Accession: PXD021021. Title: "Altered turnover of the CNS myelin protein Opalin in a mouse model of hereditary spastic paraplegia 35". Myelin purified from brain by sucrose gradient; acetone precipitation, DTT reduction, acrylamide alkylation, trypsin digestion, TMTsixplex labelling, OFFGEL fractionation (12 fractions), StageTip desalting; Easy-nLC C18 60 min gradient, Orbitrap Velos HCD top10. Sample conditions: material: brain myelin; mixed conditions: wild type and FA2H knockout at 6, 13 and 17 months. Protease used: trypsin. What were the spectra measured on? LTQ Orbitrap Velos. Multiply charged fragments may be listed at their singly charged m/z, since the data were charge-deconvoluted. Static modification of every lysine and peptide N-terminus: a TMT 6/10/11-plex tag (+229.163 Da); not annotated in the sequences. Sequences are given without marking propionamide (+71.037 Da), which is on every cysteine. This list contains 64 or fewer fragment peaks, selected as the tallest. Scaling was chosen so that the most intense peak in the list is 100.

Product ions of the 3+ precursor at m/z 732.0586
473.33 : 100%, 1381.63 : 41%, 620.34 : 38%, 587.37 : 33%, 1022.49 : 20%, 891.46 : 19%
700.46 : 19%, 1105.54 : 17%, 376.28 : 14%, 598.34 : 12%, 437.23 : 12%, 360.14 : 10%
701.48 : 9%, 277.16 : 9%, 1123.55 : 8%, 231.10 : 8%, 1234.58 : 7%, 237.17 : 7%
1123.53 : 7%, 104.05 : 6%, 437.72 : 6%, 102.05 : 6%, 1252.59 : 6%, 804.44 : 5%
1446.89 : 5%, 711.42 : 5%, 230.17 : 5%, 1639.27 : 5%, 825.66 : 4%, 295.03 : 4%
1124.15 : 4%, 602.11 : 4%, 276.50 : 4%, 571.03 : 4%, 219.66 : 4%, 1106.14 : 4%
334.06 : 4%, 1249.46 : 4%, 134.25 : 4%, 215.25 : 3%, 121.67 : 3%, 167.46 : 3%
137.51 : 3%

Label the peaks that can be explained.
376.28: y1, 473.33: y2, 237.17: y2²⁺, 587.37: y3, 700.46: y4, 620.34: b3, 891.46: b6, 1022.49: b7, 1123.55: b8, 1252.59: b9, 1381.63: b10, 1105.54: b8-H2O, 1234.58: b9-H2O, 231.10: internal-TE, 360.14: internal-TEE, 102.05: immonium E, 104.05: immonium M, 230.17: cleaved tag

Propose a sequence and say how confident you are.
* GWFPSSMTEEILNPK (confident)

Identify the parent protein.
Ephexin-1 (Ngef, Q8CHT1), residues 661 to 675.

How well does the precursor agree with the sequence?
theoretical_mz=732.0588; error=-0.3 ppm.